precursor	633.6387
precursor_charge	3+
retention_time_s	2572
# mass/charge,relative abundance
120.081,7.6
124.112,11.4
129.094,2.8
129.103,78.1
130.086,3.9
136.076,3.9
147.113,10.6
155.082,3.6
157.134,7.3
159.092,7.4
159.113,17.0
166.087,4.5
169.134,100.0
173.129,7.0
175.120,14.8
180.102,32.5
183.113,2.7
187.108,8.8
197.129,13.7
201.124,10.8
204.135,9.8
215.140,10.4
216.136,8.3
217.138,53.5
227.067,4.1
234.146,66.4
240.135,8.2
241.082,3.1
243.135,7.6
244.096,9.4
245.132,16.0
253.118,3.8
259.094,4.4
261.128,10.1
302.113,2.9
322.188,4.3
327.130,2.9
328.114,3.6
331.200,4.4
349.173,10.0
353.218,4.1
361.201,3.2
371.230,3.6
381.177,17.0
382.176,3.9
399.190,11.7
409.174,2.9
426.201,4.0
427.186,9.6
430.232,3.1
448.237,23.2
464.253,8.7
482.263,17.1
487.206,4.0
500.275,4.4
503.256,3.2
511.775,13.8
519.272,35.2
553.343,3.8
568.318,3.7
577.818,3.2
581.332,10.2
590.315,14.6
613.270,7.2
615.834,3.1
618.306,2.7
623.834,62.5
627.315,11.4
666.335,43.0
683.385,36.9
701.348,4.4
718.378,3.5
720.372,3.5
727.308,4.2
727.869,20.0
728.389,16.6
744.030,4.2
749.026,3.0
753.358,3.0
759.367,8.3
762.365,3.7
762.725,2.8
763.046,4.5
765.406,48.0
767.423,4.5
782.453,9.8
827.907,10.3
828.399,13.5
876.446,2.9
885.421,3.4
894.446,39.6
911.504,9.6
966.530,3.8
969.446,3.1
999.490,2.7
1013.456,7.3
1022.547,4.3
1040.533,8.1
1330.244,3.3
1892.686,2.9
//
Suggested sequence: QDTVWDIEEVPRPEGK with an M+1 precursor (good, 90%)
Mods: none; Chemical formula: C83H128N22O29; Monoisotopic mass: 1896.9218 Da; Bonds covered: 9 of 15; From protein: Trinucleotide repeat-containing gene 6B protein (TNRC6B, Q9UPQ9); Protein positions: 630-645; Stretches of unproven order: Q1-D2, T3-V4, W5-I7, P11-R12, P13-E14
Assigned peaks:
ion	m/z
y1-H2O	129.103
y6	683.385
y12 2+	727.869
precursor-H2O 3+	627.315
y1	147.113
y2	204.135
y7	782.453
b4-NH3	427.186
y8	911.504
b2	244.096
y2-NH3	187.108
y9	1040.533
W immonium	159.092
b5-NH3	613.270
b6-H2O	727.308
b2-NH3	227.067
b4-H2O	426.201
y1-NH3	130.086
y5-H2O	568.318
b3-NH3	328.114
y4	430.232
b3-H2O	327.130

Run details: This sample is of Homo sapiens origin. Protease for the digest: trypsin. Fragment ions were generated by HCD.